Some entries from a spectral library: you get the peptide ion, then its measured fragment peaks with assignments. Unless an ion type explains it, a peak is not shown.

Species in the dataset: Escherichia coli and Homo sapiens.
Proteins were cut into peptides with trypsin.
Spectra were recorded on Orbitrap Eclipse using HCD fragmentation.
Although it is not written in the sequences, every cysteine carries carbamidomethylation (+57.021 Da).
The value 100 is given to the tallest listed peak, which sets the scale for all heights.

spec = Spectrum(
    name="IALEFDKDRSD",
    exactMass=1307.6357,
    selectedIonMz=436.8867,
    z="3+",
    mz_array=[1011.437,882.395,735.327,620.301,598.284,562.765,506.224,497.218,492.206,441.702,377.179,185.129,157.134,120.081],
    intensity_array=[12,18,15,15,14,8,7,11,7,8,6,16,31,100],
    assignment=["y8","y7","y6","y5","y10++","y9++","y8++","y8-H2O++","y4","y7++","y3","b2","a2","immonium F"]
)
Match confidence: very high

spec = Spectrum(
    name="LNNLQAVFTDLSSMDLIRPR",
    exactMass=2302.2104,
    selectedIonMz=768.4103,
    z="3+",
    mz_array=[1038.548,981.523,924.984,916.474,860.956,825.437,775.904,702.370,654.440,594.331,455.261,427.266,342.177,325.150,242.150,229.118,229.093,228.134,214.155,201.123,200.139,183.113,175.118,173.128,120.080],
    intensity_array=[38,31,71,31,100,36,54,16,19,32,10,9,44,11,22,12,13,51,16,27,20,15,18,37,28],
    assignment=["y18++","y17++","y16++","y16-NH3++","y15++","y14++","y13++","y12++","y5","y10++","b4","a4","b3","b3-NH3","internal LQ","internal DL","internal NN","b2","internal LQ-CO","internal LS","a2","internal LS-H2O","y1","internal LS-CO","immonium F"]
)
Match confidence: very high

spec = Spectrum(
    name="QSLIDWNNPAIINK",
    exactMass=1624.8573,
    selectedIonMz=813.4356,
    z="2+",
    mz_array=[1297.688,1234.623,1184.605,1069.574,953.445,883.498,804.430,769.456,655.414,540.269,539.282,487.324,374.240,329.182,312.155,311.171,282.181,261.156,229.118,227.175,216.098,201.123,199.180,198.087,173.128,159.091,147.112,130.086,129.102],
    intensity_array=[49,17,100,46,16,41,52,23,70,18,31,25,79,84,19,50,18,74,16,34,60,22,52,24,18,26,48,18,68],
    assignment=["y11","b11-H2O","y10","y9","b8-H2O","y8","prec-H2O++","y7","y6","b5-NH3","b5-H2O","y4","y3","b3","b3-NH3","b3-H2O","internal PAI","y2","internal ID","internal LI","b2","internal SL","internal LI-CO","b2-H2O","internal SL-CO","immonium W","y1","y1-NH3","y1-H2O"]
)
Match confidence: very high